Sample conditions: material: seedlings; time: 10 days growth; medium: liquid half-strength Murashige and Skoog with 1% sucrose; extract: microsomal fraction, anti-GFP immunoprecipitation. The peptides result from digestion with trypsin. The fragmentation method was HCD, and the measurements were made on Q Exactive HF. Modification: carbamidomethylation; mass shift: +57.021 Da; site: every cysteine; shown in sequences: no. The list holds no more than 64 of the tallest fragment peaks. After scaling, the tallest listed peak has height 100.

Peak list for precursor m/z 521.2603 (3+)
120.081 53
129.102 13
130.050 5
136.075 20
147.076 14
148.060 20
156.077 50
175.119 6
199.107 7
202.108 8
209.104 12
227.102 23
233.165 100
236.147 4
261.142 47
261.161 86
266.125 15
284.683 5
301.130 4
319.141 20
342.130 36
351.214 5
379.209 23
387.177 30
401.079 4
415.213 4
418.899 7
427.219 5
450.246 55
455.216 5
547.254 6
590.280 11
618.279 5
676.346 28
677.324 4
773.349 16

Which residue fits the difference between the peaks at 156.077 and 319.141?
Between the peaks lies a gap of 163.064, matching tyrosine (Y), for which the residue mass is 163.063.

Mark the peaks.
156.077 (y1), 319.141 (y2), 547.254 (y4), 773.349 (y6), 387.177 (y6^2+), 209.104 (b2), 266.125 (b3), 379.209 (b4), 450.246 (b5), 676.346 (b7), 301.130 (y2-18), 351.214 (a4), 342.130 (int. PED), 455.216 (int. IPED), 618.279 (int. PEDLY), 136.075 (imm. Y)

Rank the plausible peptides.
AHGLAPEIPEDLYH
Estimated confidence: 0.99

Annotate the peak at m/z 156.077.
m/z 156.077 corresponds to y1, i.e. the last residue (H), charge 1+.

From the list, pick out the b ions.
b2, b3, b4, b5 and b7.